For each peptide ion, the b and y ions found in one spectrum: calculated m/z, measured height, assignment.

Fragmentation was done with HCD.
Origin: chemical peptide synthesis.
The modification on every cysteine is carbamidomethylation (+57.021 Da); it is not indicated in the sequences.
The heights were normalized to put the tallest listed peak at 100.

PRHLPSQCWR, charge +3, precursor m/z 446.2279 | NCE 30
175.119 26 y1
196.114 14 b3²⁺
252.656 15 b4²⁺
254.161 29 b2
301.182 12 b5²⁺
344.698 10 b6²⁺
361.198 12 y2
391.220 100 b3
417.190 71 y6²⁺
504.304 87 b4
521.229 50 y3
620.312 5 y9²⁺
649.287 41 y4
688.389 4 b6
736.320 86 y5
833.372 81 y6

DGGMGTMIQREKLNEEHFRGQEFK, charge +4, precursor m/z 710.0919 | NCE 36
147.113 63 y1
173.056 50 b2
230.077 100 b3
294.181 44 y2
361.118 3 b4
423.224 3 y3
524.770 13 y8²⁺
589.291 14 y9²⁺
608.304 6 y5
653.812 5 y10²⁺
692.352 12 y16³⁺
709.350 7 b13²⁺
730.047 16 y17³⁺
764.405 5 y6
767.376 8 y12²⁺
773.727 15 y18³⁺
807.409 20 y19³⁺
826.417 75 y20³⁺
831.423 5 y13²⁺
870.097 11 y21³⁺
911.473 13 y7
1048.532 10 y8

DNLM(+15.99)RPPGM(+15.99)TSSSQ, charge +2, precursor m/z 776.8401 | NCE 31
147.076 66 y1
230.077 55 b2
234.108 64 y2
321.140 15 y3
343.161 32 b3
408.173 7 y4
490.197 13 b4
509.220 13 y5
522.734 9 b9²⁺
573.258 8 b10²⁺
616.774 7 b11²⁺
646.298 100 b5
660.290 3 b12²⁺
662.305 5 y12²⁺
703.806 5 b13²⁺
743.350 9 b6
810.330 9 y8
897.425 7 b8
907.383 67 y9
1044.460 24 b9
1063.484 30 y10
1145.508 12 b10
1210.519 14 y11
1232.540 20 b11
1319.572 20 b12
1406.604 10 b13